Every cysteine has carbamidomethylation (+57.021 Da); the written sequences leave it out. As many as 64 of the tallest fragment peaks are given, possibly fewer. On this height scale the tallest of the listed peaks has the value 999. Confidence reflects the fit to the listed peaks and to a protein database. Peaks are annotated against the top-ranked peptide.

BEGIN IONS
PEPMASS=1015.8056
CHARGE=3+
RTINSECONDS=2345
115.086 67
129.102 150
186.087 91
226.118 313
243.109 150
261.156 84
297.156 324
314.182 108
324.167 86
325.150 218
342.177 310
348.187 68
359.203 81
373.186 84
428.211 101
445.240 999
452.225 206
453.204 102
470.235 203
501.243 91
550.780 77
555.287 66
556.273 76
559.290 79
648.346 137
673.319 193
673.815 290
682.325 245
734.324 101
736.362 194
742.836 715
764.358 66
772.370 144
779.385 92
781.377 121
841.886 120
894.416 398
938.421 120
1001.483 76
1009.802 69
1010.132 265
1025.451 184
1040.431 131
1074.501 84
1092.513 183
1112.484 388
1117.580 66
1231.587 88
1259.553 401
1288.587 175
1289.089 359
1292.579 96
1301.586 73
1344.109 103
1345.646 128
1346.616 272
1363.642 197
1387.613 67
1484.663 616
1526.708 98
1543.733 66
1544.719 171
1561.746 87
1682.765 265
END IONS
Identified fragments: 129.10 [y1-H2O]; 186.09 [b2]; 226.12 [internal-QP]; 243.11 [b3]; 261.16 [y2]; 314.18 [a4]; 324.17 [b4-H2O]; 325.15 [b4-NH3]; 342.18 [b4]; 348.19 [y3]; 373.19 [internal-PQF]; 428.21 [y4-NH3]; 445.24 [y4]; 452.23 [b5-H2O]; 453.20 [b5-NH3]; 470.24 [b5]; 501.24 [b10-NH3^2+]; 550.78 [b11-NH3^2+]; 555.29 [y5-H2O]; 556.27 [y5-NH3]; 559.29 [b11^2+]; 648.35 [internal-PGKEHV]; 673.32 [b13-H2O^2+]; 673.82 [b13-NH3^2+]; 682.33 [b13^2+]; 734.32 [y13-NH3^2+]; 736.36 [y6]; 742.84 [y13^2+]; 772.37 [b15-H2O^2+]; 781.38 [b15^2+]; 841.89 [y15^2+]; 938.42 [y8]; 1001.48 [b10-NH3]; 1009.80 [precursor-H2O^3+]; 1010.13 [precursor-NH3^3+]; 1025.45 [y9]; 1112.48 [y10]; 1117.58 [b11]; 1231.59 [b12-NH3]; 1259.55 [y11]; 1288.59 [y23^2+]; 1289.09 [y23^2+ 13C]; 1292.58 [b24-NH3^2+]; 1344.11 [y24-NH3^2+]; 1346.62 [b13-NH3]; 1363.64 [b13]; 1387.61 [y12]; 1484.66 [y13]; 1543.73 [b15-H2O]; 1544.72 [b15-NH3]; 1561.75 [b15]; 1682.77 [y15]
Best match: QGGVQPGKEHVMDPTPQFSSSDYQPSNK
Chance of being right: 99%
PTMs: none
Order not shown by the fragments: Q1-G2, P6-V11, M12-D13, P14-T15, S21-D22, Y23-Q24, N27-K28

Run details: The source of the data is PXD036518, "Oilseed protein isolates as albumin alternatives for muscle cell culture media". Recorded for this sample: organism: Brassica napus; material: rapeseed protein isolate; extract: alkaline extraction, acid precipitation, soluble at pH 7.2, ultrafiltration 3 kDa. Peptides were produced with trypsin as the protease. The instrument in this experiment was Orbitrap Exploris 480; ions were fragmented by HCD.